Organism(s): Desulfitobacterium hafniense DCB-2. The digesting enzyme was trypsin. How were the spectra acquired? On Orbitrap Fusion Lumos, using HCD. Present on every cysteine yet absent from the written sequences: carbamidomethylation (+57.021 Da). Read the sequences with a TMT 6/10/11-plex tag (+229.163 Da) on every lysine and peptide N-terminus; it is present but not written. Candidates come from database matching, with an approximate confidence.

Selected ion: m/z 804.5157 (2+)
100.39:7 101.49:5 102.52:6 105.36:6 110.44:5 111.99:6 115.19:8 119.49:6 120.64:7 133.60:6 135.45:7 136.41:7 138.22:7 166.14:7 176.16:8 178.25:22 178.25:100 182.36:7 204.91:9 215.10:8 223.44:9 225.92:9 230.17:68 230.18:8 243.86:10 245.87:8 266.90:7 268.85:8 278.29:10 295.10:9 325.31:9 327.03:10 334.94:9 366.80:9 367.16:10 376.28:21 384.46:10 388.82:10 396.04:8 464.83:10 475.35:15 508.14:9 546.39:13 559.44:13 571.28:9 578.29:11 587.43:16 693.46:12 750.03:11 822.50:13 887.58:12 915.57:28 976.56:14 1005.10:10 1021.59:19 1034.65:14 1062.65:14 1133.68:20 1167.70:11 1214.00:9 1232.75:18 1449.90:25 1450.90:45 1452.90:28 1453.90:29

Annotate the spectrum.
m/z 376.28: y(1) +K
m/z 475.35: y(2) +V
m/z 546.39: y(3) +A
m/z 693.46: y(4) +F
m/z 822.50: y(5) +E
m/z 1021.59: y(7) +AQ
m/z 587.43: b(1) +K
m/z 915.57: b(4) +AQE
m/z 1062.65: b(5) +F
m/z 1133.68: b(6) +A
m/z 1232.75: b(7) +V
m/z 559.44: a(1)
m/z 887.58: a(4)
m/z 1034.65: a(5)
m/z 230.17: whole tag

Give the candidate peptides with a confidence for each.
KAQEFAVK
Estimated probability: 99%
Alternative assignments: none found

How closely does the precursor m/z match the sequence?
The computed m/z is 804.5080; the error is therefore +9.5 ppm.

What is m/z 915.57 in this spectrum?
m/z: 915.57 | Ion: b(4) | Description: the first 4 residues (KAQE), charge 1+

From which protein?
Anaerobic ribonucleoside-triphosphate reductase (Dhaf_0351, B8G1P5), residues 317 to 324.